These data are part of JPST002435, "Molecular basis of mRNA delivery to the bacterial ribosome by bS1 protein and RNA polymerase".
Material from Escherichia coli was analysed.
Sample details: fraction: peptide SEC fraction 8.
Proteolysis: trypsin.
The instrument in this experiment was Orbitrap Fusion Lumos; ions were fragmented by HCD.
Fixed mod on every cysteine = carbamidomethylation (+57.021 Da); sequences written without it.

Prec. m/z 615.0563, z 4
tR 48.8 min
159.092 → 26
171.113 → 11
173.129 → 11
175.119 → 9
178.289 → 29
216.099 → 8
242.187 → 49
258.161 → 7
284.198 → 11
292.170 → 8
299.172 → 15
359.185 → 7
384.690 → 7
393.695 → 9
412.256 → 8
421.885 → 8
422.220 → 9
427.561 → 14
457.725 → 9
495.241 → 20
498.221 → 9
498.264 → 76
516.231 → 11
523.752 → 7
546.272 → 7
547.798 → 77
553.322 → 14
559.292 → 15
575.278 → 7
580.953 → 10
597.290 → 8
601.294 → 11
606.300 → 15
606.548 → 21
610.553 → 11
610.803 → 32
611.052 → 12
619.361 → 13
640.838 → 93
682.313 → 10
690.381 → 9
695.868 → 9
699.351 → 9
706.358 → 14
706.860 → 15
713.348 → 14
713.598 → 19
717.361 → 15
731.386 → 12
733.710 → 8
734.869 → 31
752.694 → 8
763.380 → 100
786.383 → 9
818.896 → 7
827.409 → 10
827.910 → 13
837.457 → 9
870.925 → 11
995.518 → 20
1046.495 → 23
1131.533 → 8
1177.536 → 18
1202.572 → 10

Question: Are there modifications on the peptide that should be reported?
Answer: Yes. Modification(s): oxidation on M5.

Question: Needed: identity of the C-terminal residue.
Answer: R = arginine.

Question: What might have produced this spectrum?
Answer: IGQLM(+15.99)GTSQGGMWVGTFHGLAHR, secure, 99%

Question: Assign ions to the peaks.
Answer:
159.092 → Imm-W
171.113 → b2
175.119 → y1
216.099 → internal SQ
299.172 → b3
412.256 → b4
427.561 → y11+++
498.264 → y9++
547.798 → y10++
553.322 → y5
559.292 → b5
580.953 → y16+++
610.553 → parent-H2O++++
610.803 → parent-NH3++++
611.052 → parent-NH3++++ isotope
640.838 → y11++
690.381 → y6
699.351 → b7-H2O
706.358 → y12++
706.860 → y12++ isotope
717.361 → b7
734.869 → y13++
763.380 → y14++
786.383 → b8-H2O
818.896 → y15-NH3++
827.409 → y15++
827.910 → y15++ isotope
837.457 → y7
870.925 → y16++
995.518 → y9
1046.495 → b11
1177.536 → b12

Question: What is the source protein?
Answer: DNA helicase II (uvrD, P03018), residues 74 to 96.

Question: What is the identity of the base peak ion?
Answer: m/z 763.380 corresponds to y14++, i.e. the last 14 residues (GGMWVGTFHGLAHR), charge 2+.